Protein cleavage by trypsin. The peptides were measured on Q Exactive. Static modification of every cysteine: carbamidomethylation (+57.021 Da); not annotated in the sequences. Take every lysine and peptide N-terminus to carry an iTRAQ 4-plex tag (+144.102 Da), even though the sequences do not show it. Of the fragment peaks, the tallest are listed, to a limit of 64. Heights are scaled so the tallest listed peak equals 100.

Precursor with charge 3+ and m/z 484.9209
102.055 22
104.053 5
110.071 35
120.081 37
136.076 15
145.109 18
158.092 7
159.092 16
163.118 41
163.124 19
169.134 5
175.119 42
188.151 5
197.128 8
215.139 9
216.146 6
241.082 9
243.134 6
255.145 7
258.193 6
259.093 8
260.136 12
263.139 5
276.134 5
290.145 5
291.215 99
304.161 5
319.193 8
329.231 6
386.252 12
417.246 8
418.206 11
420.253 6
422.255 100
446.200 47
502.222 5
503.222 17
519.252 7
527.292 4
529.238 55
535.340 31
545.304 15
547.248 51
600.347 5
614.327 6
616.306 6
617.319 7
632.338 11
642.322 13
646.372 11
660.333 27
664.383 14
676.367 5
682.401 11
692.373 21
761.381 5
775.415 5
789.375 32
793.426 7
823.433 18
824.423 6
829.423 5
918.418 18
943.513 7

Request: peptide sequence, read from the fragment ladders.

The precursor ion (m/z 484.9209, charge 3+) has a neutral mass of 1451.741 Da.

The y-ion series, read from the C-terminus, with a start of 19.018 (water plus a proton):
y1 291.215: +272.197 = K(+144.10)
y2 422.255: +131.040 = M
y3 535.340: +113.085 = L/I
y4 664.383: +129.043 = E
y5 793.426: +129.043 = E
Gap from the last y ion to MH+: 659.32 = residues not identified by this step

Beginning at a proton (1.007), read the b ions from the N-terminus:
b1 260.136: +259.129 = D with the terminal +144.10
b ion 446.200: +186.064 = a gap that fits W, or A + D, or E + G (order open)
b ion 547.248: +101.048 = T
b ion 660.333: +113.085 = L/I
b ion 789.375: +129.042 = E
b ion 918.418: +129.043 = E
What is left from the last b ion to MH+ less water: 516.32 = residues not identified by this step

That gives D[186.064]TLEELMK; these steps do not settle the rest. Mass does not tell L from I, so L stands for either.

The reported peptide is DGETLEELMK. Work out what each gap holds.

The gap of 186.064 is GE, calculated 186.064.
The whole peptide comes to 1451.742 Da, against 1451.741 measured.

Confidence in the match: 0.99
Annotation: {"imm. E": 102.055, "imm. M": 104.053, "cleaved tag": 145.109, "int(TL-H2O)": 197.128, "int(TL)": 215.139, "int(EE-H2O)": 241.082, "int(LE)": 243.134, "int(EE)": 259.093, "b1": 260.136, "y1": 291.215, "a3": 418.206, "y2": 422.255, "b3": 446.200, "a4": 519.252, "b4-H2O": 529.238, "y3": 535.340, "b4": 547.248, "a5": 632.338, "b5-H2O": 642.322, "y4-H2O": 646.372, "b5": 660.333, "y4": 664.383, "a6": 761.381, "y5-H2O": 775.415, "b6": 789.375, "y5": 793.426, "b7": 918.418}